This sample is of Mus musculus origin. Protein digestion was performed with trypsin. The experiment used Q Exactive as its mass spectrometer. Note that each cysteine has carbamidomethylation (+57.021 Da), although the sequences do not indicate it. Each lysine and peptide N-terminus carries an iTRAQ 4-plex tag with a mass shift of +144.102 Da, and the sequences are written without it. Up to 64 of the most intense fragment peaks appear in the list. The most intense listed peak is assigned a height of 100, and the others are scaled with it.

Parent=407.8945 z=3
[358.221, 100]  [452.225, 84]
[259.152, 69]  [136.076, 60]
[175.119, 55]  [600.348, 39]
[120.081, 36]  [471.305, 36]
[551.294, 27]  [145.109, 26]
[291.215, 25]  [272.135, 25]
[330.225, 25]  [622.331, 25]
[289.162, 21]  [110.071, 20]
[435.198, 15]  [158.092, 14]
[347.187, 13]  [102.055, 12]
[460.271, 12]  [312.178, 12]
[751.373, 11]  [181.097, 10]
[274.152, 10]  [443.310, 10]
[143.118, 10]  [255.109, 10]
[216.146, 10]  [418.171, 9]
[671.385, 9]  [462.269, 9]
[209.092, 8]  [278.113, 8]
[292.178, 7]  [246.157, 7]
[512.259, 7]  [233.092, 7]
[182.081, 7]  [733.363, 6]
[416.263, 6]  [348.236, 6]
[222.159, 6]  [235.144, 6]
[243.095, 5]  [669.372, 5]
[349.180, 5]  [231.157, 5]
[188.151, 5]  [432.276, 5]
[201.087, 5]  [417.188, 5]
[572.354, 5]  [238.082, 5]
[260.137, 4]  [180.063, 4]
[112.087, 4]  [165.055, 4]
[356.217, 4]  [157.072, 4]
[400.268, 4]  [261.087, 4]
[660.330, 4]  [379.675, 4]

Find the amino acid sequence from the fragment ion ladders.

A neutral mass of 1220.662 Da follows from the precursor at m/z 407.8945 with charge 3+.

Take water plus a proton (19.018) as the start and read the y series from the C-terminus:
y1 175.119: +156.101 = R
y2 289.162: +114.043 = N
y3 452.225: +163.063 = Y
y4 551.294: +99.069 = V
y5 622.331: +71.037 = A
y6 751.373: +129.042 = E
Whole peptide (MH+) minus the last y ion: 470.30 = an unresolved gap

b series | from N-terminus | start H+ (1.007):
b1 259.152: +258.145 = N with the terminal +144.10
b2 358.221: +99.069 = V
b3 471.305: +113.084 = L/I
b4 600.348: +129.043 = E
b5 671.385: +71.037 = A

The matched peptide is NVIEAVYNR, calculated mass 1220.664 Da. The ladders do not distinguish L from I.

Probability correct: 0.99
Fragment matches: b2 at 358.221, y3 at 452.225, b1 at 259.152, imm(Y) at 136.076, y1 at 175.119, b4 at 600.348, b3 at 471.305, y4 at 551.294, cleaved tag at 145.109, y2-NH3 at 272.135, a2 at 330.225, y5 at 622.331, y2 at 289.162, y3-NH3 at 435.198, y1-NH3 at 158.092, imm(E) at 102.055, y6 at 751.373, a3 at 443.310, b5 at 671.385, int. YN at 278.113, y6-H2O at 733.363, a1 at 231.157, int. EA at 201.087, a4 at 572.354, imm(R-NH3) at 112.087